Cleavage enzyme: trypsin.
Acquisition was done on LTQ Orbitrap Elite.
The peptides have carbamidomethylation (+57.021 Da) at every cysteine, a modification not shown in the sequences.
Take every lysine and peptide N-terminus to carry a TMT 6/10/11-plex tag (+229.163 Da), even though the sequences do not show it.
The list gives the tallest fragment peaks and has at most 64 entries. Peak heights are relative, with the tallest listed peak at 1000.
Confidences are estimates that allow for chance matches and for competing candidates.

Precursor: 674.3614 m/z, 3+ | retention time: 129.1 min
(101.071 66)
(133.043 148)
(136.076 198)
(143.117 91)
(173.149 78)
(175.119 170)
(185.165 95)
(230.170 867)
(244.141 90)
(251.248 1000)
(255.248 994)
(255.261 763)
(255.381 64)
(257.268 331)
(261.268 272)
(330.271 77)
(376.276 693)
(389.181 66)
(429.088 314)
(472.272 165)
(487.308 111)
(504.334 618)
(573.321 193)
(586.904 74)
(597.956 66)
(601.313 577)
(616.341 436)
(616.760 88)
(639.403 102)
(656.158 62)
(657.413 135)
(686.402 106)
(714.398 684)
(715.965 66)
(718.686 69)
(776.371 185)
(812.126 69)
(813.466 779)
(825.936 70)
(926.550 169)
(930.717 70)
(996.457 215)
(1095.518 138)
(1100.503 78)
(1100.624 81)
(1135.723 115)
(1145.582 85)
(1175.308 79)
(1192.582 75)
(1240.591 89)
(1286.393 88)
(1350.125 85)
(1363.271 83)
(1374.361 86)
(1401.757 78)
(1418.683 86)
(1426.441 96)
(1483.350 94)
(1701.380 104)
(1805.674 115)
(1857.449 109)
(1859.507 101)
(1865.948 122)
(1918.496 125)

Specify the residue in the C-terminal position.
R (arginine).

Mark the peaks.
175.119: y(1) +R, 616.341: y(6), 776.371: y(7) +C, 996.457: y(9) +GY, 1095.518: y(10) +V, 472.272: b(2) +QN, 601.313: b(3) +E, 714.398: b(4) +I, 813.466: b(5) +V, 926.550: b(6) +I, 244.141: y(2)-H2O, 389.181: y(4)-NH3, 573.321: a(3), 686.402: a(4), 101.071: imm(Q), 133.043: imm(C(cam)), 136.076: imm(Y), 230.170: tag ion

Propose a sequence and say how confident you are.
1) QNEIVIVGYCPLGSSR 99%